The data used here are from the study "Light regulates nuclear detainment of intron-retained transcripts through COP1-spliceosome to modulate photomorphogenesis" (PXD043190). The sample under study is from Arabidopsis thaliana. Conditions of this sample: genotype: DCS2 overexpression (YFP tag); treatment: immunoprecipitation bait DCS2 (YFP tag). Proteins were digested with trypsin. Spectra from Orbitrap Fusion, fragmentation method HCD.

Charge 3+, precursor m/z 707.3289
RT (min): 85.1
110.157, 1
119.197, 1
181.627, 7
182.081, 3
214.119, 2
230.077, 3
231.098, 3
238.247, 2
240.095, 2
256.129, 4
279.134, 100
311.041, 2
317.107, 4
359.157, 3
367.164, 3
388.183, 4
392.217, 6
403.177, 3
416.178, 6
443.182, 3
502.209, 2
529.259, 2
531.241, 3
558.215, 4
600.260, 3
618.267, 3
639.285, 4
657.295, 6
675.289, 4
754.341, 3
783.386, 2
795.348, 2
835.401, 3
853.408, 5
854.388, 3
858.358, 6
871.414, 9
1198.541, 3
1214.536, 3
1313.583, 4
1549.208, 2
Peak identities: 279.134 y2, 871.414 b9, 657.295 b7-H2O, 416.178 internal NVDS, 392.217 y3, 853.408 b9-H2O, 256.129 b3-H2O, 675.289 b7, 317.107 internal DSN, 1313.583 b14, 359.157 internal TEQ, 231.098 internal TE, 230.077 internal DN, 618.267 b6, 600.260 b6-H2O, 403.177 b4, 754.341 b8-H2O, 854.388 b9-NH3, 182.081 y1, 1214.536 b13, 531.241 b5, 214.119 internal NV
Proposed peptide: ATTEQSGPVGGDNVDSNVLPY
Probability: 99%
Other contenders: nothing close
PTMs: none | Intensity explained: 76% | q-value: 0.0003 | Observed mass: 2118.965 Da